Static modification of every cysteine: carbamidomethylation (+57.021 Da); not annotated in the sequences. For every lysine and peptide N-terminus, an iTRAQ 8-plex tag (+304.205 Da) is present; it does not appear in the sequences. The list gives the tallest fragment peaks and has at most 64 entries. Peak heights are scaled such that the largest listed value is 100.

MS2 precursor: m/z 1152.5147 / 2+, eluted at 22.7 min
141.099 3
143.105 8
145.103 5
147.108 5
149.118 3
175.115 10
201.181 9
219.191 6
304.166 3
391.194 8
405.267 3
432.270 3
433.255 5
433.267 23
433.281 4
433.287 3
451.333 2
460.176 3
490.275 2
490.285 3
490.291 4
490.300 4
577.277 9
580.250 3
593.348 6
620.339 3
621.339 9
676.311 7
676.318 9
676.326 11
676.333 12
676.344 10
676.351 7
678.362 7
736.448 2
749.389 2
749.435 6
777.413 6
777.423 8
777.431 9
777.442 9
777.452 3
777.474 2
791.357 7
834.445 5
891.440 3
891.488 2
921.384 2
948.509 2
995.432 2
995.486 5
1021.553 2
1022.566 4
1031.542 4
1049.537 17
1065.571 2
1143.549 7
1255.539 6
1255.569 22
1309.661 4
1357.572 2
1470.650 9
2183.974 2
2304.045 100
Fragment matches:
- 304.166: y(2) +ER
- 391.194: y(3) +S
- 676.326: y(6) +VGE
- 791.357: y(7) +D
- 995.432: y(9) +GF
- 1255.569: y(11) +PY
- 1470.650: y(14) +GGT
- 433.267: b(1) +Q
- 490.291: b(2) +G
- 621.339: b(3) +M
- 678.362: b(4) +G
- 777.423: b(5) +V
- 834.445: b(6) +G
- 1049.537: b(9) +GGT
- 1309.661: b(11) +PY
- 921.384: y(8)-NH3
- 1031.542: b(9)-H2O
- 593.348: a(3)
- 1143.549: prec-H2O 2+
Rank 1: QGMGVGGGTPYGFDVGESER [99%]
Modified residues: only the fixed ones
Molecular formula: C91[13C]7H150N27[15N]O34S
Precursor error: -28.1 ppm
Matched intensity: 34%
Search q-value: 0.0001
Protein: peptidylprolyl isomerase (Ahy_A02g005561, A0A445E752)
Taxon: Arachis hypogaea
Neutral mass: 2303.015 Da

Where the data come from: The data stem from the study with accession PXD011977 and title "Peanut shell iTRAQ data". The sample was taken from Arachis hypogaea. Sample conditions: run type: fraction series; material: shell; extract: high-pH reversed-phase peptide fraction; itraq channels: mixed treatment conditions. Protease: trypsin. For these measurements the instrument was TripleTOF 5600.